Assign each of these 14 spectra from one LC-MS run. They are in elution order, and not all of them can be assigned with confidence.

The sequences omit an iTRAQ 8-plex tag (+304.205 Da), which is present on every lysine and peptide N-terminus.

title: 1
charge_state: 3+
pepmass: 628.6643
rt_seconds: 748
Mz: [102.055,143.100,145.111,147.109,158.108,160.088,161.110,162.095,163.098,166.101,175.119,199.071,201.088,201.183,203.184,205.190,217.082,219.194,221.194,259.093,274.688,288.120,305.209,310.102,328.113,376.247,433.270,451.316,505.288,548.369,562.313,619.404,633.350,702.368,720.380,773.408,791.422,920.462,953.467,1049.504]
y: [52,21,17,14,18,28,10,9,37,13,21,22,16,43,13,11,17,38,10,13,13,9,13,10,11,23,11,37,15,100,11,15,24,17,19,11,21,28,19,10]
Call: AEGASAEESEAPK (confidence 99%)
Monoisotopic mass: 1882.9734 Da
Precursor error: -1.2 ppm
Taxon: Acanthochromis polyacanthus
Labelled peaks:
ion	m/z
y2	548.37
imm. E	102.06
y1	451.32
b7	920.46
b4	633.35
b1	376.25
internal ES-H2O	199.07
b6	791.42
b5	720.38
b5-H2O	702.37
internal ES	217.08
internal AE	201.09
b2	505.29
y3	619.40
internal EE	259.09
cleaved tag	305.21
y2++	274.69
b6-H2O	773.41
b3	562.31
b8	1049.50
internal SAE	288.12

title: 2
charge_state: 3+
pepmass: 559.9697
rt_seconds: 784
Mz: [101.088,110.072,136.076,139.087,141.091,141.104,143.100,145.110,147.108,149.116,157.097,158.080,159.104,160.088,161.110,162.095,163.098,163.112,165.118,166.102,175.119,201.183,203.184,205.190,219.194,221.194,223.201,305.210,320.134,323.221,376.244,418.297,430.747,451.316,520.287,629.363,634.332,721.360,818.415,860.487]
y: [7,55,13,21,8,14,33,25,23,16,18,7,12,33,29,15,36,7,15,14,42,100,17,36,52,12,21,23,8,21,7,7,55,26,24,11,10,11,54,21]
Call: RGAGVDPSNPTFR (confidence 90%)
Monoisotopic mass: 1676.8901 Da
Precursor error: -1.7 ppm
Taxon: Acanthochromis polyacanthus
Labelled peaks:
ion	m/z
b6++	430.75
y7	818.42
y1	175.12
y4	520.29
cleaved tag	305.21
b6	860.49
b4-NH3	629.36
y6	721.36
y5	634.33

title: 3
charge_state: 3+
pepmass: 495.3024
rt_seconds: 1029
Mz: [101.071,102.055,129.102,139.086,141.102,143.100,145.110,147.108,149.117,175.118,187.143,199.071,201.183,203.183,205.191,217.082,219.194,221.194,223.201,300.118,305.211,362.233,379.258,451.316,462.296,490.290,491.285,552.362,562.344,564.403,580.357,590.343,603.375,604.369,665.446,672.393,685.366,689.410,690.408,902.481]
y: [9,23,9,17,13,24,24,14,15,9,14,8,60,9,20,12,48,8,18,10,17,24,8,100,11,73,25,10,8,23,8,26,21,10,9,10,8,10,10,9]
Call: GQISETLK (confidence 99%)
Monoisotopic mass: 1482.8867 Da
Precursor error: -0.9 ppm
Labelled peaks:
ion	m/z
y1	451.32
b2	490.29
b1	362.23
imm. E	102.06
y2	564.40
b3	603.38
cleaved tag	305.21
a2	462.30
b4-H2O	672.39
b4	690.41
imm. Q	101.07
b6-H2O	902.48
y3	665.45

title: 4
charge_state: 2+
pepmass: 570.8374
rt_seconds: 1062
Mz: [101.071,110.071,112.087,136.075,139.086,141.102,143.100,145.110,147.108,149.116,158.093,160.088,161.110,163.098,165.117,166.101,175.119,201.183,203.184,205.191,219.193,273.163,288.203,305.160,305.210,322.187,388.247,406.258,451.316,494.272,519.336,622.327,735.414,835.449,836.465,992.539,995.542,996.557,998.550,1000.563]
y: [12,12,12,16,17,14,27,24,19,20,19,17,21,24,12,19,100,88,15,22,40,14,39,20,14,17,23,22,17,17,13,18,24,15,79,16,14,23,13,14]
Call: TIQTAFR (confidence 99%)
Monoisotopic mass: 1139.6606 Da
Precursor error: -0.3 ppm
Labelled peaks:
ion	m/z
y1	175.12
y6	735.41
b1	406.26
y2-NH3	305.16
y1-NH3	158.09
y5	622.33
y2	322.19
y4	494.27
cleaved tag	305.21
imm. Q	101.07
imm. R-NH3	112.09

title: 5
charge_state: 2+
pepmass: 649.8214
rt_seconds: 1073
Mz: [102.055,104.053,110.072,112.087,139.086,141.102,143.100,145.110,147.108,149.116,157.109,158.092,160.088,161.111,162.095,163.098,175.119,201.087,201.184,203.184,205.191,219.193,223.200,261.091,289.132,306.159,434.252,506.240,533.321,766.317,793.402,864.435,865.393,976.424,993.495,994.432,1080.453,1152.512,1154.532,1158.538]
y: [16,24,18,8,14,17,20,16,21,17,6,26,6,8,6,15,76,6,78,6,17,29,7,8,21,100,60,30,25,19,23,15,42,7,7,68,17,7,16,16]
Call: EVMEAEMR (confidence 99%)
Monoisotopic mass: 1297.6313 Da
Precursor error: -2.4 ppm
Labelled peaks:
ion	m/z
y2	306.16
y1	175.12
b1	434.25
y7	865.39
y4	506.24
y1-NH3	158.09
b2	533.32
imm. M	104.05
b4	793.40
y2-NH3	289.13
y6	766.32
imm. E	102.06
b5	864.44
internal ME	261.09
imm. R-NH3	112.09
b6	993.50
y1-H2O	157.11
internal EA	201.09

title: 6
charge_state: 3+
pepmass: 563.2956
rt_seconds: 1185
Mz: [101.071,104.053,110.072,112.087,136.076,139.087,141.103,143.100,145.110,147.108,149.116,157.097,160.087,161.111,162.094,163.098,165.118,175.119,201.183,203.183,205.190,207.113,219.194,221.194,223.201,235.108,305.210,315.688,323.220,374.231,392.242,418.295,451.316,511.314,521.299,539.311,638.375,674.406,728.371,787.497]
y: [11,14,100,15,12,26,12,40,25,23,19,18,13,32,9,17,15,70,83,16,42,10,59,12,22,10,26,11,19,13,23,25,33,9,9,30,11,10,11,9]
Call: SFVSSMDEGIRR (confidence 90%)
Monoisotopic mass: 1686.8666 Da
Precursor error: -1.0 ppm
Taxon: Acanthochromis polyacanthus
Labelled peaks:
ion	m/z
y1	175.12
b2	539.31
cleaved tag	305.21
b1	392.24
imm. R-NH3	112.09
imm. M	104.05
y5++	315.69
y6-NH3	728.37
b3	638.38
b2-H2O	521.30
a2	511.31

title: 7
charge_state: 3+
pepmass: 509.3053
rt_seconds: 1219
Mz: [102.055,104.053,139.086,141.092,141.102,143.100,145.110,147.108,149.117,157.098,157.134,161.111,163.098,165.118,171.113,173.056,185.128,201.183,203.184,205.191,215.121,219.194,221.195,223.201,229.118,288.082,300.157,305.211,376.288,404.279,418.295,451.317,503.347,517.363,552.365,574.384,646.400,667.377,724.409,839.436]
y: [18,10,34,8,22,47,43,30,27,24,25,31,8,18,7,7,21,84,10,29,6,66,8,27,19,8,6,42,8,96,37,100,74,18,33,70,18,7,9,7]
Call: VVALDGDTK (confidence 99%)
Monoisotopic mass: 1524.8973 Da
Precursor error: -2.1 ppm
Labelled peaks:
ion	m/z
y1	451.32
b1	404.28
b2	503.35
b3	574.38
cleaved tag	305.21
y2	552.37
y4	724.41
internal DGD	288.08
a1	376.29
y5	839.44

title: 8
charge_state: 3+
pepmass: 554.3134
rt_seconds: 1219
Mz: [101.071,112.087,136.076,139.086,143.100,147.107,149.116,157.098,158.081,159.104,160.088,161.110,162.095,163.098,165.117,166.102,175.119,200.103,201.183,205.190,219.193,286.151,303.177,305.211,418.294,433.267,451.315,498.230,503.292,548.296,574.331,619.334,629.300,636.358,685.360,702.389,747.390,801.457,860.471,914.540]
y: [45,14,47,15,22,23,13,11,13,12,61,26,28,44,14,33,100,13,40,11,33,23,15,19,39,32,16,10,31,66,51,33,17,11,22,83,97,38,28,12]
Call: QDAQLVQASIQR (confidence 99%)
Monoisotopic mass: 1659.9211 Da
Precursor error: -1.6 ppm
Taxon: Acanthochromis polyacanthus
Labelled peaks:
ion	m/z
y1	175.12
b4	747.39
y6	702.39
b2	548.30
y5	574.33
imm. Q	101.07
y7	801.46
b3	619.33
b1	433.27
y4	503.29
b5	860.47
y2-NH3	286.15
y6-NH3	685.36
cleaved tag	305.21
y2	303.18
imm. R-NH3	112.09
internal AQ	200.10
y8	914.54

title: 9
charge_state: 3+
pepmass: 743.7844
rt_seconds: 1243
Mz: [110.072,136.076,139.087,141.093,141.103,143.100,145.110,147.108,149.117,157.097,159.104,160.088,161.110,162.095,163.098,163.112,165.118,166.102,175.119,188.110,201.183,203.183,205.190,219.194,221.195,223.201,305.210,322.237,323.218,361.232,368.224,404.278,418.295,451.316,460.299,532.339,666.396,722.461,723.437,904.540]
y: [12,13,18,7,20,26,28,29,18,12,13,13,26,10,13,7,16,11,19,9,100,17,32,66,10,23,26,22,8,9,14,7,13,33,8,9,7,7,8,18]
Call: M(+15.99)GALISKPQLDK (confidence 60%)
Labelled peaks:
ion	m/z
y1	451.32
cleaved tag	305.21
y5	904.54

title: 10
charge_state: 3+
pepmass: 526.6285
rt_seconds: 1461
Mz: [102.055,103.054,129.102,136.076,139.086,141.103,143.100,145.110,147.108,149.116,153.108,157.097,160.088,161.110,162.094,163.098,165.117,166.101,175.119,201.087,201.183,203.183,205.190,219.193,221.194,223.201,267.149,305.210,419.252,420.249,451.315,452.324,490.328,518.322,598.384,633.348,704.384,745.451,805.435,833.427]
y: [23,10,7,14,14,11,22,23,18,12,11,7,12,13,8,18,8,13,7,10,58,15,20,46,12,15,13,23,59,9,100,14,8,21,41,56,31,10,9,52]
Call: NVDAEFFK (confidence 99%)
Monoisotopic mass: 1576.8711 Da
Precursor error: -4.7 ppm
Taxon: Acanthochromis polyacanthus
Labelled peaks:
ion	m/z
y1	451.32
b1	419.25
b3	633.35
b5	833.43
y2	598.38
b4	704.38
cleaved tag	305.21
imm. E	102.06
b2	518.32
internal AE	201.09
y3	745.45
a5	805.44
a2	490.33

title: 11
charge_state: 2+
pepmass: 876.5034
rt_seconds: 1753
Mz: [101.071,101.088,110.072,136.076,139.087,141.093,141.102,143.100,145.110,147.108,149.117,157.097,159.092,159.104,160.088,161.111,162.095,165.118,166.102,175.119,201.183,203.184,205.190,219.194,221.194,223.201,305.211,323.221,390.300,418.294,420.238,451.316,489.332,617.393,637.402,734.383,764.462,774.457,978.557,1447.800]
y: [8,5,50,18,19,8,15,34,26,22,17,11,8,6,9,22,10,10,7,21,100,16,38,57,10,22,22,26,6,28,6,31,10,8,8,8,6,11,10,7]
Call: LAQFVDHWK (confidence 99%)
Monoisotopic mass: 1750.9980 Da
Precursor error: -3.3 ppm
Taxon: Acanthochromis polyacanthus
Labelled peaks:
ion	m/z
imm. H	110.07
y1	451.32
b1	418.29
cleaved tag	305.21
y3	774.46
b6	978.56
b2	489.33
y2	637.40
imm. W	159.09
imm. Q	101.07
b3	617.39
b4	764.46
a1	390.30

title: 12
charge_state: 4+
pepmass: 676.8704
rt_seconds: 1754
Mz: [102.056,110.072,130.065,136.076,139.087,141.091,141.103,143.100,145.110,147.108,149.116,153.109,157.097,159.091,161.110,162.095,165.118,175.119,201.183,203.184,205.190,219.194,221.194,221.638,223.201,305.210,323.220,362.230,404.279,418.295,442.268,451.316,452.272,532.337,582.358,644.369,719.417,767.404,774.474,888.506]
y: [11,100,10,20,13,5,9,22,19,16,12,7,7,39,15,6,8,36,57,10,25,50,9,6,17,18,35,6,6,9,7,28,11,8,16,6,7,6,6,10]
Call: GIGIENVHYLNDGLWHMK (confidence 90%)
Monoisotopic mass: 2703.4416 Da
Precursor error: +4.0 ppm
Labelled peaks:
ion	m/z
imm. H	110.07
imm. W	159.09
y1	451.32
imm. Y	136.08
cleaved tag	305.21
y2	582.36
imm. E	102.06
b6	888.51
b3	532.34
y3	719.42
b1	362.23
b5	774.47

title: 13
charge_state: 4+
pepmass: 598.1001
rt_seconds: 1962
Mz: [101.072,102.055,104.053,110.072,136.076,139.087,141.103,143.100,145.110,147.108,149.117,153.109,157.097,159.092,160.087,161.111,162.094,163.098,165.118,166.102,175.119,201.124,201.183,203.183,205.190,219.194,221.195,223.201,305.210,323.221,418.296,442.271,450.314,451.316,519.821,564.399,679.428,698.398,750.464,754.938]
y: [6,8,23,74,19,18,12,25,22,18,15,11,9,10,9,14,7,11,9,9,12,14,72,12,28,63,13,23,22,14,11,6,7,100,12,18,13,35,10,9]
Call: TKAELEDLMADIK (confidence 99%)
Monoisotopic mass: 2388.3702 Da
Precursor error: +0.4 ppm
Labelled peaks:
ion	m/z
y1	451.32
b7++	698.40
imm. M	104.05
cleaved tag	305.21
y2	564.40
y3	679.43
b4++	519.82
y4	750.46
b8++	754.94
imm. E	102.06

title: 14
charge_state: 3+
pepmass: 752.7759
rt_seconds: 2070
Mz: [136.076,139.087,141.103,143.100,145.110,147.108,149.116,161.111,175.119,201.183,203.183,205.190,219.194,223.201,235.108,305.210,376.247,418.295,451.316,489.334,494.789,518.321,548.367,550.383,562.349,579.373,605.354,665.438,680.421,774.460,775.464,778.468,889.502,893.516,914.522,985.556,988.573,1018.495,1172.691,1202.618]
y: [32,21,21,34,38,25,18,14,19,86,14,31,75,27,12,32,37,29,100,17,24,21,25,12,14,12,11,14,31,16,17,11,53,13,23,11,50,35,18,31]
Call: NVSLGNVLAVAYATQK (confidence 99%)
Monoisotopic mass: 2255.3099 Da
Precursor error: -1.8 ppm
Labelled peaks:
ion	m/z
y1	451.32
b6	889.50
b7	988.57
cleaved tag	305.21
imm. Y	136.08
y3	680.42
y5	914.52
b2	518.32
b9	1172.69
b5	775.46
y2-NH3	562.35
y2	579.37
b3	605.35
y6	985.56

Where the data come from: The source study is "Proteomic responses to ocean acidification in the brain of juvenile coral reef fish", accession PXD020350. The sample derives from Acanthochromis polyacanthus. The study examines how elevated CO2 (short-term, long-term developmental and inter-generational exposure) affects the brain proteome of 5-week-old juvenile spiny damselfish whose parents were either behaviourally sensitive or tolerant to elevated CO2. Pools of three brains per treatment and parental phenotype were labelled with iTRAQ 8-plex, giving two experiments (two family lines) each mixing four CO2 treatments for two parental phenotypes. The sample: material: whole brain; time: juvenile, 5 weeks old; extract: protein, tryptic peptides, SCX fractionated; mixed channels: control and elevated CO2 (short-term, long-term, inter-generational) for sensitive and tolerant parental phenotypes. Enzyme: trypsin. The instrument used was Q Exactive HF.